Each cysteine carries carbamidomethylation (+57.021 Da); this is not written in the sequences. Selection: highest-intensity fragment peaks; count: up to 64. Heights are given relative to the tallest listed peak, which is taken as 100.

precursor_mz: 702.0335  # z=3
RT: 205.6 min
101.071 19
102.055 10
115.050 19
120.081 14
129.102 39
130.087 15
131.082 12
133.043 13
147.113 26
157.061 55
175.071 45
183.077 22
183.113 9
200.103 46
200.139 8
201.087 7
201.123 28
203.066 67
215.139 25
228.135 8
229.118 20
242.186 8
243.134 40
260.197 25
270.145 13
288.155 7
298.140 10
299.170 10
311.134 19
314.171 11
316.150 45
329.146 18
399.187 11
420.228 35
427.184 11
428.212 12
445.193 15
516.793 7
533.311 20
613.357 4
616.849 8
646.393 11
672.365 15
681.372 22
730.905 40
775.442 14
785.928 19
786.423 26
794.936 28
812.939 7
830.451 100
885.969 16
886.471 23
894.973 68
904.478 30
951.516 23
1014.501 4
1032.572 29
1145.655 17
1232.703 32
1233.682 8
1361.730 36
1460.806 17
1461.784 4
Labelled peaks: 101.071 = imm. Q | 102.055 = imm. E | 129.102 = y1-H2O+ | 130.087 = y1-NH3+ | 133.043 = imm. C(cam) | 147.113 = y1+ | 175.071 = a2+ | 183.077 = EA-H2O internal | 183.113 = SL-H2O internal | 200.103 = AQ internal | 200.139 = QV-CO internal | 201.087 = EA internal | 201.123 = SL internal | 203.066 = b2+ | 215.139 = LE-CO internal | 228.135 = QV internal | 229.118 = DL internal | 242.186 = y2-H2O+ | 243.134 = LE internal | 260.197 = y2+ | 288.155 = a3+ | 298.140 = b3-H2O+ | 299.170 = AQV internal | 311.134 = EAQ-H2O internal | 314.171 = LEA internal | 316.150 = b3+ | 329.146 = EAQ internal | 420.228 = y3+ | 427.184 = b4-H2O+ | 428.212 = EAQV internal | 445.193 = b4+ | 516.793 = y8++ | 533.311 = y4+ | 616.849 = y10++ | 646.393 = y5+ | 672.365 = y11-H2O++ | 681.372 = y11++ | 730.905 = y12++ | 775.442 = y6+ | 785.928 = y13-H2O++ | 786.423 = y13-NH3++ | 794.936 = y13++ | 830.451 = y14++ | 885.969 = y15-H2O++ | 886.471 = y7-H2O+ | 894.973 = y15++ | 904.478 = y7+ | 951.516 = y16++ | 1032.572 = y8+ | 1145.655 = y9+ | 1232.703 = y10+ | 1361.730 = y11+ | 1460.806 = y12+
First choice: SDLEAQVESLKEELLCLK (50%) / SDLEAQVESLKEELICLK (50%)
Measured neutral mass: 2103.079 Da

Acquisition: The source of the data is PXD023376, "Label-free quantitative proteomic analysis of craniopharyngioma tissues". The sample originates from Homo sapiens. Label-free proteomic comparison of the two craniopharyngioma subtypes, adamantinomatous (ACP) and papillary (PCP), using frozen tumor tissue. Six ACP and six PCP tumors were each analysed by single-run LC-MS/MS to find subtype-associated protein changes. Frozen tumor tissue digested with trypsin; label-free nanoLC-MS/MS on Ultimate 3000 RSLC with EASY-Spray C18 50 cm column coupled to Q Exactive Plus, data-dependent top-15 HCD acquisition. Experimental condition: material: tumor tissue; clinical group: adamantinomatous craniopharyngioma. The proteins were cleaved with trypsin. The instrument was Q Exactive Plus, and the fragmentation method was HCD.